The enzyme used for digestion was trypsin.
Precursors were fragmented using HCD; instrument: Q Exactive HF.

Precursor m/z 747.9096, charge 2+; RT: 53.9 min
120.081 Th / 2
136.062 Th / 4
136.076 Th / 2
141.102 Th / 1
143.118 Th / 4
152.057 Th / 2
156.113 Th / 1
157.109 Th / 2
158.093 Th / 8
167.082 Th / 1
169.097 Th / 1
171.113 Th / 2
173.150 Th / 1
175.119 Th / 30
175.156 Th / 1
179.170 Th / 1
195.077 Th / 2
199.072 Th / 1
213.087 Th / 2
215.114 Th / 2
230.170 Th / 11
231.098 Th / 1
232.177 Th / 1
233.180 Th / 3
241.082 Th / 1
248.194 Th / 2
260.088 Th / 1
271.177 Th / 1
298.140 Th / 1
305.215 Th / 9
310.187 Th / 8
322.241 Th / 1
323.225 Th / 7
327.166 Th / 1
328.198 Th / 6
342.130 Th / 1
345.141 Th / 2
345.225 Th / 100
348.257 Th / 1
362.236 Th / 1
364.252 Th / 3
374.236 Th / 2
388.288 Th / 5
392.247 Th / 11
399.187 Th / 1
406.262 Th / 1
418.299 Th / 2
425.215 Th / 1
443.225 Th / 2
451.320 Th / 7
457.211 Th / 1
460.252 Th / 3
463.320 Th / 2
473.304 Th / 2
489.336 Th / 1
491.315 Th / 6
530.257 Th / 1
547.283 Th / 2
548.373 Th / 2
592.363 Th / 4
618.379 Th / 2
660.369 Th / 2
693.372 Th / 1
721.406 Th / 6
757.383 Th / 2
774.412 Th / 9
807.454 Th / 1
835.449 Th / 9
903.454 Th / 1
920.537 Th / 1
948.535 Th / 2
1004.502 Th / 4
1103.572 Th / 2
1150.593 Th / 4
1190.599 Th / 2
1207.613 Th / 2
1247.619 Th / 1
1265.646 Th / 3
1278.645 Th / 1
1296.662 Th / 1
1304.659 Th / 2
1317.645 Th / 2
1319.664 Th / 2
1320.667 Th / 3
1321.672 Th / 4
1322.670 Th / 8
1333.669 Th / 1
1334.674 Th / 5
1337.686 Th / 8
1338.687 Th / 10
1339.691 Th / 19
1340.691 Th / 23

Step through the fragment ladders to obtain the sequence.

Precursor at m/z 747.9096 and 2+, hence neutral mass 1493.805 Da.

y ladder, starting at 19.018 for water plus a proton, read from the C-terminus:
y1 175.119: +156.101 = R
y3 345.225: +170.106 = a gap that fits A + V, or G + L/I (order open)
y4 460.252: +115.027 = D
y5 547.283: +87.031 = S
y6 660.369: +113.086 = L/I
y7 774.412: +114.043 = N
y8 903.454: +129.042 = E
y9 1004.502: +101.048 = T
y10 1103.572: +99.070 = V
Intact peptide (MH+) less the final y ion: 391.24 = S with the terminal +304.21

b ions read from the N-terminal end; the starting point is a proton (1.007):
b1 392.247: +391.240 = S with the terminal +304.21
b2 491.315: +99.068 = V
b3 592.363: +101.048 = T
b4 721.406: +129.043 = E
b5 835.449: +114.043 = N
b6 948.535: +113.086 = L/I
b8 1150.593: +202.058 = a gap that fits A + M, or D + S (order open)
b9 1207.613: +57.020 = G
The gap from the last b ion to the whole peptide (MH+, less water) is 269.19, which corresponds to a gap that fits L/I + R (order open)

Given the precursor mass, the b ion at 1207.613 and the y ion at 175.119 break bonds that are 113.09 apart: L/I

The peptide comes out as (+304.21)-SVTENLSDGLR, calculated mass 1493.801 Da. These steps cannot tell L from I.

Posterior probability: 0.99
Assignments: y1 +R 175.119 | y3 +GL 345.225 | y4 +D 460.252 | y5 +S 547.283 | y6 +L 660.369 | y7 +N 774.412 | y8 +E 903.454 | y9 +T 1004.502 | y10 +V 1103.572 | b1 +(+304.21)-S 392.247 | b2 +V 491.315 | b3 +T 592.363 | b4 +E 721.406 | b5 +N 835.449 | b6 +L 948.535 | b8 +SD 1150.593 | b9 +G 1207.613 | y1-H2O 157.109 | y1-NH3 158.093 | y2-NH3 271.177 | y3-NH3 328.198 | y4-NH3 443.225 | y5-NH3 530.257 | y7-NH3 757.383 | b2-H2O 473.304 | a1 364.252 | a2 463.320 | a5 807.454 | a6 920.537 | internal GL-CO 143.118 | internal GL 171.113 | internal TE-H2O 213.087 | internal TE 231.098 | internal SDG 260.088 | internal TEN 345.141 | cleaved tag 305.215